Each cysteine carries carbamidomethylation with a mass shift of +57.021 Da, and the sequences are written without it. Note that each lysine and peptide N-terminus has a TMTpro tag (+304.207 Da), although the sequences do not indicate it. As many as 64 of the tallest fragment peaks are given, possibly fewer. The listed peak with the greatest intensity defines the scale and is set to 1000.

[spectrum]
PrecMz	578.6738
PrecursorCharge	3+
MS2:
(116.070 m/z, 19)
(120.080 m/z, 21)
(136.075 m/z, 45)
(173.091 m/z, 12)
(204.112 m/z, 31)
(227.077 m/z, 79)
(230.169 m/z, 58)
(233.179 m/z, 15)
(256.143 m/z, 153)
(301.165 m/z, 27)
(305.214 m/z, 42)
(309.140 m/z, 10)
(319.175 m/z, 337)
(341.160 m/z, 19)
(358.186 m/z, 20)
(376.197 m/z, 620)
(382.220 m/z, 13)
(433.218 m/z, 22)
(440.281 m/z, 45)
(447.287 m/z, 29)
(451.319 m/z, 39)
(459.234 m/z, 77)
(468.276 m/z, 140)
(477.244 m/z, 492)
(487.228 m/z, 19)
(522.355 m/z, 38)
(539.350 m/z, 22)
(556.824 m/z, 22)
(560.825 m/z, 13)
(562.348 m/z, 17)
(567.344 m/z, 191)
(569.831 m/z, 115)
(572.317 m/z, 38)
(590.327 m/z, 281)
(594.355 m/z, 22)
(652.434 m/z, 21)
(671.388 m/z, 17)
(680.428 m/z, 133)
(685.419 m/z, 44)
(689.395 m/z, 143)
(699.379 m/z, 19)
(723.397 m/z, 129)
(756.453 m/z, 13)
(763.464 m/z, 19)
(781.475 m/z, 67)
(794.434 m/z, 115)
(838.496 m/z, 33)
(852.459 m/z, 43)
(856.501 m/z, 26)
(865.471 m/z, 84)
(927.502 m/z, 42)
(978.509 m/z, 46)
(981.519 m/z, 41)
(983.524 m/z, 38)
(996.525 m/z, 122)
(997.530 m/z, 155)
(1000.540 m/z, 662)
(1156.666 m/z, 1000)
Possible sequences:
1. AAFEAALAYAK, probability 90%
Modifications: only the fixed ones | Chemical formula: C69[13C]14H130N14[15N]4O21 | Calculated mass: 1733.0009 Da | Matched intensity: 10% | Bonds covered: 9 of 10 | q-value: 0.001 | Measured neutral mass: 1733.000 Da | Order taken from the database: A1-A2
Assigned peaks: b4 at 723.397, b5 at 794.434, b6 at 865.471, Y immonium at 136.075, y3 at 685.419, intact tag at 305.214, y1 at 451.319, y2 at 522.355, b2 at 447.287, b3 at 594.355, F immonium at 120.080, y4 at 756.453

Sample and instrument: The enzyme used for digestion was trypsin. Tandem mass spectra were obtained on Orbitrap Exploris 480. The software merged each recognised isotope cluster into one peak at charge 1.